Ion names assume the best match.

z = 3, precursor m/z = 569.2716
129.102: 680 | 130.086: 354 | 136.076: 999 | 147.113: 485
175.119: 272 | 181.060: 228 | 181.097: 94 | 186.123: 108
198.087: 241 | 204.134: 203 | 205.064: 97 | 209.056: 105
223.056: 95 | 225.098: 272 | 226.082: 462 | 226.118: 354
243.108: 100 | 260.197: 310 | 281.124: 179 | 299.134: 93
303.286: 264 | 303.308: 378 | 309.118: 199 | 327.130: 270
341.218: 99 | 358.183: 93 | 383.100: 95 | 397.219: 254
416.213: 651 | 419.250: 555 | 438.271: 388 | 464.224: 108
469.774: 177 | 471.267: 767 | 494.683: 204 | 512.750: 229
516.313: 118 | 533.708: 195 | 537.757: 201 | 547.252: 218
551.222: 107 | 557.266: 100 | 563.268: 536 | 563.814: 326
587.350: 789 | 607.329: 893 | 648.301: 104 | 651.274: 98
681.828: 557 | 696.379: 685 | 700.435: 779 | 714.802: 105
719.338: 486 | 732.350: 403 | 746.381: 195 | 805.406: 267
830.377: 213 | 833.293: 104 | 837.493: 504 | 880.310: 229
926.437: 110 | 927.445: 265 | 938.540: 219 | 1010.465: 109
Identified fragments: {"147.11": "y1 +K", "260.20": "y2 +L", "516.31": "y4 +QQ", "587.35": "y5 +A", "700.44": "y6 +L", "837.49": "y7 +H", "419.25": "y7^2", "938.54": "y8 +T", "469.77": "y8^2", "563.81": "y10^2 +ST", "607.33": "y11^2 +S", "681.83": "y12^2 +C(mmts)", "732.35": "y13^2 +T", "243.11": "b2 +QN", "129.10": "y1-18", "130.09": "y1-17", "225.10": "b2-18", "226.08": "b2-17", "327.13": "b3-17", "494.68": "b9-18^2", "551.22": "b10-18^2", "714.80": "b13-18^2", "563.27": "p-18^3"}
Call: QNTC(mmts)SSTTHLAQQLK (near certain, 99%)
PTMs: methylthio (MMTS) blocking on C4
Precursor mass error: +0.4 ppm
Cleavages seen: 11 of 14
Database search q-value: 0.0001
Source protein: Anillin (Anln, Q8K298)
Protein's organism: Mus musculus
Measured neutral mass: 1704.793 Da

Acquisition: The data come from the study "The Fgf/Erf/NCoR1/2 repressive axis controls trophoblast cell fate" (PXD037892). Sampled organism(s): Mus musculus. Recorded for this sample: strain: TSGFP trophoblast stem cell line; material: trophoblast stem cells; genotype: Tbl1x-3xFlag overexpression; treatment: PD0325901; dose: 3 µM; extract: anti-FLAG co-immunoprecipitation of nuclear extract, on-bead digest; method: Q Exactive HF. Digestion enzyme: trypsin. The spectra were recorded with HCD fragmentation.